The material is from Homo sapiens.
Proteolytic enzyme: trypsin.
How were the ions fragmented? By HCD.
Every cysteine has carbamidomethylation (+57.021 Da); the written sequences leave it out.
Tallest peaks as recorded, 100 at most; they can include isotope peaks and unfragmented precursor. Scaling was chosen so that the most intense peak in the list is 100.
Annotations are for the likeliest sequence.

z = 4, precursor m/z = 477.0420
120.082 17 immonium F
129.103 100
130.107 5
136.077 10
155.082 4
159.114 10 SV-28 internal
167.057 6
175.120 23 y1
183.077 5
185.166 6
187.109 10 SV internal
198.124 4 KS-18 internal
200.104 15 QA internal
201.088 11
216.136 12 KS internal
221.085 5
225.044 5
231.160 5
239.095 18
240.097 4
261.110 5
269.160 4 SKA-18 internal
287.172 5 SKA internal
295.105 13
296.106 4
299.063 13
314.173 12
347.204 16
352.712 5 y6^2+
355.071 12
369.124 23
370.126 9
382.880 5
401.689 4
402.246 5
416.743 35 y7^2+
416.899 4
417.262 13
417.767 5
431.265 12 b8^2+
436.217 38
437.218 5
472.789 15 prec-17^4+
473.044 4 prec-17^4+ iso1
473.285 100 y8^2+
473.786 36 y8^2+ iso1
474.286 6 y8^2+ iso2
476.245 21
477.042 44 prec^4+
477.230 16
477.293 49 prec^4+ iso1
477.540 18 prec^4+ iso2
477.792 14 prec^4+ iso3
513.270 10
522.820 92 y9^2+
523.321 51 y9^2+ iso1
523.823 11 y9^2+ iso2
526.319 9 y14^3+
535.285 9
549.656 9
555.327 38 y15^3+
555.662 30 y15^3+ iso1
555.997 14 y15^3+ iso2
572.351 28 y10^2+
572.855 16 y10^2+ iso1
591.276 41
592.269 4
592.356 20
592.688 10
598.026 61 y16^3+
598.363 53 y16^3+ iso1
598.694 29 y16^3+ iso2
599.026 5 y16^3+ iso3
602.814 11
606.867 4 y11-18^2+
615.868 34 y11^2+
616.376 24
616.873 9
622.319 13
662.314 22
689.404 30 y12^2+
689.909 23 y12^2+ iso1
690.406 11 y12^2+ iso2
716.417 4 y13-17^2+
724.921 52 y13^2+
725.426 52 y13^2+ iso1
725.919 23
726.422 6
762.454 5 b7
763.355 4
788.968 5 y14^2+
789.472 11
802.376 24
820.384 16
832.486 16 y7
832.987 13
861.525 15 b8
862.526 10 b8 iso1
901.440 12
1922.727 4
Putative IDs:
1) IKSKAFSVVIQASKSRR [high]
Molecular formula: C84H149N27O23
Mass error: +3.6 ppm
Backbone bonds with an ion: 12 of 16
Protein match: snRNA-activating protein complex subunit 1 (SNAPC1, Q16533)
Neutral mass: 1904.139 Da